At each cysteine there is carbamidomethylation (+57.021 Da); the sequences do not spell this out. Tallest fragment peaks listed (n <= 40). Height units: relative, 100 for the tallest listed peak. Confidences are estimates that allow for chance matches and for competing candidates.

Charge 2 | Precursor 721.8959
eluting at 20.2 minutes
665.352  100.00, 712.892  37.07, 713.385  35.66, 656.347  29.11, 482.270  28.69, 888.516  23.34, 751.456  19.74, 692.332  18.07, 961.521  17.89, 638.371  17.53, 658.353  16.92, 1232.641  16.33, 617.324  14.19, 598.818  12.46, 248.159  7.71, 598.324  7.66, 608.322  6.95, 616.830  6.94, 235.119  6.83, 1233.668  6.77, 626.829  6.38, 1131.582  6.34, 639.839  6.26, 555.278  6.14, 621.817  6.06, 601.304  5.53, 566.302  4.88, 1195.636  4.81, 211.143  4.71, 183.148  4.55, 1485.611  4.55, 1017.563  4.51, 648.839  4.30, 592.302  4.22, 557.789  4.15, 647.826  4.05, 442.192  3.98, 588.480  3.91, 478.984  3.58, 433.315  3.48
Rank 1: IPTNEHLRPHTK (confidence 0.99)
Elemental formula: C63H103N21O18; Mass error: -1.2 ppm; Protein: Transformation/transcription domain-associated protein (TRRAP, Q9Y4A5); Position in protein: 100-111; Organism: Homo sapiens; Residues whose order the peaks leave open: P9-H10
Marked peaks: 183.148 (a2); 211.143 (b2); 235.119 (int PH); 248.159 (y2); 442.192 (int PTNE); 482.270 (y4); 555.278 (b5); 557.789 (y9-17^2+); 566.302 (y9^2+); 598.324 (b10^2+); 608.322 (y10-17^2+); 616.830 (y10^2+); 638.371 (y5); 639.839 (b11-18^2+); 648.839 (b11^2+); 656.347 (y11-18^2+); 665.352 (y11^2+); 692.332 (b6); 712.892 (precursor-18^2+); 713.385 (precursor-17^2+); 751.456 (y6); 888.516 (y7); 961.521 (b8); 1017.563 (y8); 1131.582 (y9); 1195.636 (b10); 1232.641 (y10)

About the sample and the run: The sample derives from Homo sapiens. Proteins were cut into peptides with trypsin. Note that fragmentation was by HCD.